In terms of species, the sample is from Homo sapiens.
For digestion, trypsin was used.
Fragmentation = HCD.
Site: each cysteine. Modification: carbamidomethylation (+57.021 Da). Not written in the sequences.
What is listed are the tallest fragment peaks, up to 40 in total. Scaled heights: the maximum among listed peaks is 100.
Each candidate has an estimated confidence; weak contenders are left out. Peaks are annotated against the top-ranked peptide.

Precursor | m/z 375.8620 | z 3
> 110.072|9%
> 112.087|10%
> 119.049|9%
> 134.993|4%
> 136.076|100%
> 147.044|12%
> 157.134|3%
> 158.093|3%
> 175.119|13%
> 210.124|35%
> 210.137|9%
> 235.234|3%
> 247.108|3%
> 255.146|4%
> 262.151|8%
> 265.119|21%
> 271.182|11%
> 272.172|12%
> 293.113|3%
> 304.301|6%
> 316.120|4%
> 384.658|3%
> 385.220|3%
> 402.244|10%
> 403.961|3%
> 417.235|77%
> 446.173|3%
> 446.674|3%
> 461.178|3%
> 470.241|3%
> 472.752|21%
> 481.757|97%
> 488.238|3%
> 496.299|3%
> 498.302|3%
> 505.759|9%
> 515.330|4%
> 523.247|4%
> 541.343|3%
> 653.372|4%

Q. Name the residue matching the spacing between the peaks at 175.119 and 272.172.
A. The gap amounts to 97.053; the matching residue is proline (P) at residue mass 97.053.

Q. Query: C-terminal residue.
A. Residue: arginine (R).

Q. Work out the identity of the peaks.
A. 175.119 -> y1, 272.172 -> y2, 271.182 -> y4^2, 417.235 -> y6^2, 481.757 -> y7^2, 293.113 -> b2, 158.093 -> y1-17, 255.146 -> y2-17, 653.372 -> y5-17, 472.752 -> y7-18^2, 265.119 -> a2, 112.087 -> immonium R-17, 136.076 -> immonium Y

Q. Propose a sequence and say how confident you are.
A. YEYERIPR
Estimated probability: 99%